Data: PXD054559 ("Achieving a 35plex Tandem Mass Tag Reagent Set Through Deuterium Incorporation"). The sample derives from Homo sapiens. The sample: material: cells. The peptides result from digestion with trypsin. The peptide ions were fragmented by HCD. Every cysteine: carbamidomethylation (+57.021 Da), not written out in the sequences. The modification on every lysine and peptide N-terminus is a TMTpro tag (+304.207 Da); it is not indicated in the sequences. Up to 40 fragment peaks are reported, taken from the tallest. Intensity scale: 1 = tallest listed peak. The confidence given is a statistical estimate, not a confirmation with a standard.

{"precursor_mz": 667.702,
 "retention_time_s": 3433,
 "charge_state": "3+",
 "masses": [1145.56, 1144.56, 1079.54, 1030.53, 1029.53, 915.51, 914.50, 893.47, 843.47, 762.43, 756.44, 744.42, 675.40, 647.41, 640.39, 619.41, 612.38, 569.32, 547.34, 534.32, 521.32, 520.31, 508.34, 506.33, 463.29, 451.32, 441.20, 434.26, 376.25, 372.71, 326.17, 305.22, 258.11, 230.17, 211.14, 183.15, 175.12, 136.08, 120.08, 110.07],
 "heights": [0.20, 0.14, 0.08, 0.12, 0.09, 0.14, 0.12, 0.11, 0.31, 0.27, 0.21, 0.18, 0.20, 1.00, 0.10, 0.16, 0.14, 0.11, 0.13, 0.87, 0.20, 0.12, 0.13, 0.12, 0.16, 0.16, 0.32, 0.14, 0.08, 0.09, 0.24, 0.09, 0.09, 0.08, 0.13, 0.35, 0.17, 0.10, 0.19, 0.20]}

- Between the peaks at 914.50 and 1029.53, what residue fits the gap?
  The match is aspartate (D): gap 115.03, residue mass 115.03.

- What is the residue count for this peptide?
  17 residues.

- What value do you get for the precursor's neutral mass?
  The calculation (m/z − 1.00728) × 3 returns 2000.084 Da.

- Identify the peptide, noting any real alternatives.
  ASAIPLDDASSGPIQVR
Reliability: 99%
Also possible: none

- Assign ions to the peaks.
  b(4)+ = 647.41; b(3)+ = 534.32; int. IP-CO = 183.15; int. PLDD = 441.20; y(8)+ = 843.47; int. PLD = 326.17; y(7)+ = 756.44; y(1)+ = 175.12; b(2)+ = 463.29; a(4)+ = 619.41; y(5)+ = 612.38; y(11)+ = 1144.56; y(9)+ M+1 = 915.51; int. IP = 211.14; y(9)+ = 914.50; a(3)+ = 506.33; y(10)+ M+1 = 1030.53; y(10)+ = 1029.53; tag ion = 305.22; b(1)+ = 376.25

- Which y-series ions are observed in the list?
  y1, y5, y7, y8, y9, y10 and y11.

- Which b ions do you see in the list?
  b1, b2, b3 and b4.

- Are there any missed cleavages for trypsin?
  No, none.

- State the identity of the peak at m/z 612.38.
  The identity of the m/z 612.38 peak is y(5)+: the last 5 residues (PIQVR), charge 1+.